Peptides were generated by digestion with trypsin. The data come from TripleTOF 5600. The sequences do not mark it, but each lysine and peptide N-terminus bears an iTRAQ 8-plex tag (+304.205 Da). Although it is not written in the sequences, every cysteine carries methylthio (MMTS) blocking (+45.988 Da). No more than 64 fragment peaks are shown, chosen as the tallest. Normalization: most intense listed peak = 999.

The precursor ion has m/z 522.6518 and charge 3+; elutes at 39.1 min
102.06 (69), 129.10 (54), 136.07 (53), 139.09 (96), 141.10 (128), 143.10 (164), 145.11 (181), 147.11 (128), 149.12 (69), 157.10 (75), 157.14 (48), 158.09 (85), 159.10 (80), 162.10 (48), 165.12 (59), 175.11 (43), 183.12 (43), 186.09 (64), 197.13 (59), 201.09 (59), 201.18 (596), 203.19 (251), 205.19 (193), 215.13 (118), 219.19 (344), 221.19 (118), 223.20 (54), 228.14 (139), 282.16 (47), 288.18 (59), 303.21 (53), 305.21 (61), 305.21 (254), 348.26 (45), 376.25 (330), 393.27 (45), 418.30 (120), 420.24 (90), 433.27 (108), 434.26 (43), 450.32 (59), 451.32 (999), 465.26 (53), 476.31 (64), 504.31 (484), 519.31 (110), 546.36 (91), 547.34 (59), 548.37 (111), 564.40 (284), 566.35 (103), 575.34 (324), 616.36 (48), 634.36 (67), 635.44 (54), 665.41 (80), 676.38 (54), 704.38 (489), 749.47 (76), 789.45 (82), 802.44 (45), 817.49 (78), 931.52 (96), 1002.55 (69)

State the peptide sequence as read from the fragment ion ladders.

A neutral mass of 1564.934 Da follows from the precursor at m/z 522.6518 with charge 3+.

y series, C-terminal end first, starting from the mass of water plus a proton (19.018):
y1 451.32: +432.30 = K(+304.21)
y2 564.40: +113.08 = L/I
y3 635.44: +71.04 = A
y4 749.47: +114.03 = N
Intact peptide (MH+) less the final y ion: 816.47 = a stretch of undetermined residues

b ions: N-terminus first, starting mass one proton (1.007):
b1 376.25: +375.24 = A with the terminal +304.21
b2 504.31: +128.06 = Q
b3 575.34: +71.03 = A
b4 704.38: +129.04 = E
b6 931.52: +227.14 = a mass that would fit A + R, or L/I + N, or Q + V
b7 1002.55: +71.03 = A
From: last b ion; to: whole peptide (MH+ - H2O); difference: 545.38 = a mass that would fit K(+304.21) + L/I

The complement of y 749.47 lies 113.10 from b 704.38: L/I

AQAELNALK, calculated mass 1564.940 Da, is the peptide that was matched. Caveat: nothing in these steps tells L from I.

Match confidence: 99%
Peak identities:
305.21: whole tag
348.26: a1
376.25: b1
451.32: y1
476.31: a2
504.31: b2
547.34: a3
564.40: y2
575.34: b3
635.44: y3
704.38: b4
749.47: y4
931.52: b6
1002.55: b7